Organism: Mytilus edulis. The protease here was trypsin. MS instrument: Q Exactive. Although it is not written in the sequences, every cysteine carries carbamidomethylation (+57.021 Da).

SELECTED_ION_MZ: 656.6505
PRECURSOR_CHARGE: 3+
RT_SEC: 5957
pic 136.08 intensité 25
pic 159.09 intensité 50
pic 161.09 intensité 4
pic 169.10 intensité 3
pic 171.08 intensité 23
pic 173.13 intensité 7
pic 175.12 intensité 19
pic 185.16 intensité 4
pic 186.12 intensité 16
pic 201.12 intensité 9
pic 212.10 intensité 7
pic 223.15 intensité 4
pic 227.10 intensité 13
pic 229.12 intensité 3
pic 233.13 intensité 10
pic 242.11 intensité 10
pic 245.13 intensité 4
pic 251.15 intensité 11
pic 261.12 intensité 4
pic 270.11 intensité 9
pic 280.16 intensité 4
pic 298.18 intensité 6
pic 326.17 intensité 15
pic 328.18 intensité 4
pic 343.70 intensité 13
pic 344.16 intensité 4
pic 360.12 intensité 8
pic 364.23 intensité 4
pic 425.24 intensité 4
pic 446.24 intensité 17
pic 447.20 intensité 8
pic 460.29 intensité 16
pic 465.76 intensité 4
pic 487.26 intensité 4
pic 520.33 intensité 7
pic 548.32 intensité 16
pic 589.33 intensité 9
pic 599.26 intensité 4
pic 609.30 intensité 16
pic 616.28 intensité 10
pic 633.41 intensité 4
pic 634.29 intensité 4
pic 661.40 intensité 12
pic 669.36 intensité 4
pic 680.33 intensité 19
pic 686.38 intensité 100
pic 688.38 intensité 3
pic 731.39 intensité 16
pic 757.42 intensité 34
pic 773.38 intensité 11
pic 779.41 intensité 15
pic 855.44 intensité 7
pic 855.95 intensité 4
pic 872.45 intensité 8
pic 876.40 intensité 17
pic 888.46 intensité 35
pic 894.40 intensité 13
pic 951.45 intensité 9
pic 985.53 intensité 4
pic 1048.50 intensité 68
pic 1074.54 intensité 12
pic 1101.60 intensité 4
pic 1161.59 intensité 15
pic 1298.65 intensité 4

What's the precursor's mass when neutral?
In daltons, 1966.930, from (m/z − 1.00728) × 3.

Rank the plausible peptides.
QTM[+15.9949]VGTPYWMAPEVVSR 99%

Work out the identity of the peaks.
136.08 -> imm. Y; 159.09 -> imm. W; 169.10 -> int. AP; 175.12 -> y1; 201.12 -> int. EV-CO; 212.10 -> b2-H2O; 227.10 -> int. PE; 229.12 -> int. EV; 233.13 -> int. PY-CO; 245.13 -> y2-NH3; 261.12 -> int. PY; 326.17 -> int. PEV; 328.18 -> int. EVV; 343.70 -> y6^2; 360.12 -> b3-NH3; 425.24 -> int. PEVV; 447.20 -> int. PYW; 460.29 -> y4; 589.33 -> y5; 616.28 -> b6-H2O; 634.29 -> b6; 669.36 -> y6-NH3; 686.38 -> y6; 757.42 -> y7; 876.40 -> b8-H2O; 888.46 -> y8; 894.40 -> b8; 1074.54 -> y9

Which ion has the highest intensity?
Identity of m/z 686.38: y6 - the last 6 residues (PEVVSR), charge 1+.

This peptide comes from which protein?
non-specific serine/threonine protein kinase (MEDL_66138, A0A8S3VER9), residues 375 to 391 (not unique: other genes encoding it, 1).